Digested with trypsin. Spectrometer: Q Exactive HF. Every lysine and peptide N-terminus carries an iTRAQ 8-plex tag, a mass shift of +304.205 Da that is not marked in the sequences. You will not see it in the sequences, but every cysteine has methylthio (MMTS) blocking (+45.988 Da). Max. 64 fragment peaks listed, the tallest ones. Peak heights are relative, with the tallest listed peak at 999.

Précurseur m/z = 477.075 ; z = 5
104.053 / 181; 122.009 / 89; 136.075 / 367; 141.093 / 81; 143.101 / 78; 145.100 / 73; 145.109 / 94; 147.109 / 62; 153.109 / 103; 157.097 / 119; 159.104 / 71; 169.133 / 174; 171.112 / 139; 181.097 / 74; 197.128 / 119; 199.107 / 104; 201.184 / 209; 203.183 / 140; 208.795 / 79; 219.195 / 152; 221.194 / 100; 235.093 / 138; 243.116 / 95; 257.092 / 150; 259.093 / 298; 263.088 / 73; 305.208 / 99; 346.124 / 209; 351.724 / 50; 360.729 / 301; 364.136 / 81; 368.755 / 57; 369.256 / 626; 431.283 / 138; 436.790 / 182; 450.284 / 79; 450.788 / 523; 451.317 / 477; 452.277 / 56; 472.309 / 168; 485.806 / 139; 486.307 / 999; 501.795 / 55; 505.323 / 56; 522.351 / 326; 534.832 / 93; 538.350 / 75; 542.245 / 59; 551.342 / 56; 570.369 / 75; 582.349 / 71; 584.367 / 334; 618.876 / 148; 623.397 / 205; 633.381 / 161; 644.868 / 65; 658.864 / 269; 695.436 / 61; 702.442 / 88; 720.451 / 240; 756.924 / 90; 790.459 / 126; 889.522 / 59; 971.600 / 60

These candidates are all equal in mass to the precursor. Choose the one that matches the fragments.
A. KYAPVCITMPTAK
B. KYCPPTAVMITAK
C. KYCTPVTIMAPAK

A. The matched b and y ions number 12 for A, 5 for B and 4 for C.

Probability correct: 99%
Fragment ions:
104.053	imm(M)
136.075	imm(Y)
169.133	internal-PV-CO
171.112	internal-PT-CO
181.097	internal-PT-H2O
197.128	internal-PV
199.107	internal-PT
235.093	internal-CI-CO
263.088	internal-CI
305.208	intact tag
346.124	internal-PVC
351.724	y4-H2O^2
360.729	y4^2
364.136	internal-CIT
369.256	b1^2
450.788	b2^2
451.317	y1
486.307	b3^2
505.323	y2-NH3
522.351	y2
534.832	b4^2
584.367	b5^2
623.397	y3
658.864	b6^2
702.442	y4-H2O
720.451	y4
756.924	b8-H2O^2
971.600	b3